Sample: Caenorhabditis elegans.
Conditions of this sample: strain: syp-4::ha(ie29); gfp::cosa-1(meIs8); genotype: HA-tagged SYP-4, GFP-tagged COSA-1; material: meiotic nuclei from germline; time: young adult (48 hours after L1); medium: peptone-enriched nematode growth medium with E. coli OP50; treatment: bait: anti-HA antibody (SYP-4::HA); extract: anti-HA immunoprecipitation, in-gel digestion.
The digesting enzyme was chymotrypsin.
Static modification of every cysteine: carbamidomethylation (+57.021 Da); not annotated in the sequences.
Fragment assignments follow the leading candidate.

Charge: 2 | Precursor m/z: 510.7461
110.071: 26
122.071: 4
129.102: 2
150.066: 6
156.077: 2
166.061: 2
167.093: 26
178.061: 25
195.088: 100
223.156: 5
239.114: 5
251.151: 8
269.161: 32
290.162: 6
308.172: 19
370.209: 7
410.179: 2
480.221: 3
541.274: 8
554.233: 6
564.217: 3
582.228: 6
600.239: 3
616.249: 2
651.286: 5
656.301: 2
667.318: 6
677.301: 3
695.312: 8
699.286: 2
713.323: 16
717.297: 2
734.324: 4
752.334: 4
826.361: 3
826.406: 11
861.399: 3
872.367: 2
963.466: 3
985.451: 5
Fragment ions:
y2 +HL: 269.161
y3 +T: 370.209
y5 +GN: 541.274
y6 +D: 656.301
y7 +G: 713.323
y8 +L: 826.406
y9 +H: 963.466
b2 +GH: 195.088
b3 +L: 308.172
b5 +GD: 480.221
b7 +GN: 651.286
b8 +T: 752.334
y2-H2O: 251.151
y7-H2O: 695.312
b3-H2O: 290.162
b8-H2O: 734.324
b9-NH3: 872.367
a2: 167.093
internal TH: 239.114
internal GNTH: 410.179
immonium H: 110.071
Putative peptide: GHLGDGNTHL, 99%
Molecular formula: C42H65N15O15; Calculated mass: 1019.4785 Da; Share of listed intensity explained: 76%; Cleavages seen: 7 of 9; Protein match: D-2-hydroxyglutarate dehydrogenase, mitochondrial (dhgd-1, G5EE46); Residues: 403-412; Organism: Caenorhabditis elegans; Observed mass: 1019.478 Da